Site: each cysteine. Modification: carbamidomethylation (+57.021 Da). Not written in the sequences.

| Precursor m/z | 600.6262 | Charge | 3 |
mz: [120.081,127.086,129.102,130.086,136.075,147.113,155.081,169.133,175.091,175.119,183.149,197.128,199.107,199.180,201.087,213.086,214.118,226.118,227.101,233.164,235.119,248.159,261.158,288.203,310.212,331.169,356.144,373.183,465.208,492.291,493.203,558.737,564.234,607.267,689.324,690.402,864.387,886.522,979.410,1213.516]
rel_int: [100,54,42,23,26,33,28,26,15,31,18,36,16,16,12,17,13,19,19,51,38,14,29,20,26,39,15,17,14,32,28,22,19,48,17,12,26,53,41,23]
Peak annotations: {"y1": 175.12, "y2": 288.20, "y7": 864.39, "y8": 979.41, "y9²⁺": 558.74, "y10": 1213.52, "y10²⁺": 607.27, "b2": 261.16, "a2": 233.16, "int. VGG": 214.12, "Imm-F": 120.08}
Rank 1: IFVGGIPHN[Deamidated]CGETELR, probability 0.90
Modifications: deamidation on N9; Formula: C78H122N22O25S; Theoretical neutral mass: 1798.8672 Da; Mass error: -5.8 ppm; Bonds covered: 7 of 15; Protein: DAZ-associated protein 1 (Dazap1, Q9JII5); Stretches of unproven order: I1-F2, V3-I6, C10-E14

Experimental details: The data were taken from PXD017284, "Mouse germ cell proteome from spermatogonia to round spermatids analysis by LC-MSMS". Derived from Mus musculus. Conditions of this sample: material: male germ cells; fraction: fraction 2. The proteins were cleaved with trypsin. Fragmentation by HCD; spectra measured on Q Exactive HF.